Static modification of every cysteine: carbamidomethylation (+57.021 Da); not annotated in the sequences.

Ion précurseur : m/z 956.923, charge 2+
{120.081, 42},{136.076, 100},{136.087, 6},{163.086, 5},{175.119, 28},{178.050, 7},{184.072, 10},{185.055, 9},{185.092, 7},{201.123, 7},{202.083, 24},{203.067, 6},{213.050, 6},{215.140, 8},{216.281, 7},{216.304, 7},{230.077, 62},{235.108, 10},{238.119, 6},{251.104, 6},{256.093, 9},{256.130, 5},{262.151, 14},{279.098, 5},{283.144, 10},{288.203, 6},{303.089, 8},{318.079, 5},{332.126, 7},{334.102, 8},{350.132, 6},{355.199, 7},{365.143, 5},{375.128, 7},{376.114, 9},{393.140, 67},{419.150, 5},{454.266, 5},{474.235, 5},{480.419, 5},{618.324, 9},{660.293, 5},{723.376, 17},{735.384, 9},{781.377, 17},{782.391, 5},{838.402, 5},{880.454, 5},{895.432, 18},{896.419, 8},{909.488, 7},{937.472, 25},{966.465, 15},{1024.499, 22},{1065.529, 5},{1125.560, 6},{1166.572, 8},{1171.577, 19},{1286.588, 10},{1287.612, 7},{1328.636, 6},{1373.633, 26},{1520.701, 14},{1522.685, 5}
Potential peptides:
* NDYFSDFSGVYS[+27.9949]QISR	fairly confident
Modifications: formylation on S12; Chemical formula: C85H117N21O30; Calculated monoisotopic mass: 1911.8275 Da; Cleavages seen: 12 of 15; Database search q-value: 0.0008; Precursor neutral mass: 1911.831 Da; Residues whose order the peaks leave open: N1-D2, S12-I14
Peak annotations:
- 175.119: y1
- 262.151: y2
- 618.324: y5
- 781.377: y6
- 880.454: y7
- 937.472: y8
- 1024.499: y9
- 1171.577: y10
- 1286.588: y11
- 1373.633: y12
- 1520.701: y13
- 230.077: b2
- 393.140: b3
- 213.050: b2-17
- 375.128: b3-18
- 376.114: b3-17
- 202.083: a2
- 365.143: a3
- 185.055: SD-18 internal
- 201.123: IS internal
- 203.067: SD internal
- 235.108: FS internal
- 251.104: DY-28 internal
- 279.098: DY internal
- 332.126: FSD-18 internal
- 350.132: FSD internal
- 120.081: imm. F
- 136.076: imm. Y

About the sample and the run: The sample was digested using trypsin. Recorded on Q Exactive HF.